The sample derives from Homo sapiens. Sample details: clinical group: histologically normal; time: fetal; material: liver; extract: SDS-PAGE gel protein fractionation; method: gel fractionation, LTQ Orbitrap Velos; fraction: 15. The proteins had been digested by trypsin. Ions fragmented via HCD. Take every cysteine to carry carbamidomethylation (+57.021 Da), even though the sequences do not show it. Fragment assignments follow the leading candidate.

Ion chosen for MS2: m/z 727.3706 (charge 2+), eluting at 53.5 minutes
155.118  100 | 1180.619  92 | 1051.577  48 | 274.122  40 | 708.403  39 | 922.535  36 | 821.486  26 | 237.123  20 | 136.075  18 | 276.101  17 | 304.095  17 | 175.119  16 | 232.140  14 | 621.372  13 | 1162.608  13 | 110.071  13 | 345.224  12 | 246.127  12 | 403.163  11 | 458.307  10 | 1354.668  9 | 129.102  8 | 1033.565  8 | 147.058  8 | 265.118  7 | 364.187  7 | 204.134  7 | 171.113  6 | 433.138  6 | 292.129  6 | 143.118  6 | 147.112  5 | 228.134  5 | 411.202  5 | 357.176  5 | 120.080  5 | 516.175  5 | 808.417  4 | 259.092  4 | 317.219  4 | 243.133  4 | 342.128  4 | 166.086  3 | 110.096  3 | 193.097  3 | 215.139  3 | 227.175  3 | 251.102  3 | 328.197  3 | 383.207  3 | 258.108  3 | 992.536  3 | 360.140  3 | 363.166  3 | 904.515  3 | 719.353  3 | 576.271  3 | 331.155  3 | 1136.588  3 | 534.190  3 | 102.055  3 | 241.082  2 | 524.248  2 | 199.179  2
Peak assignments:
mz,ion
175.12,y1
232.14,y2
345.22,y3
458.31,y4
621.37,y5
708.40,y6
821.49,y7
922.54,y8
1051.58,y9
1180.62,y10
274.12,b2
403.16,b3
328.20,y3-NH3
904.52,y8-H2O
1033.57,y9-H2O
1162.61,y10-H2O
246.13,a2
143.12,internal LG-CO
171.11,internal LG
199.18,internal LL-CO
215.14,internal TL
227.18,internal LL
241.08,internal EE-H2O
251.10,internal SY
259.09,internal EE
342.13,internal EET-H2O
360.14,internal EET
364.19,internal LSY
102.06,imm E
136.08,imm Y
Rank 1: (+43.01)-VMEETLSYLLGR
Match probability: 0.99
Molecular formula: C63H104N16O21S
Monoisotopic mass: 1452.7283 Da
Cleavages seen: 10 of 11
Taxon: Homo sapiens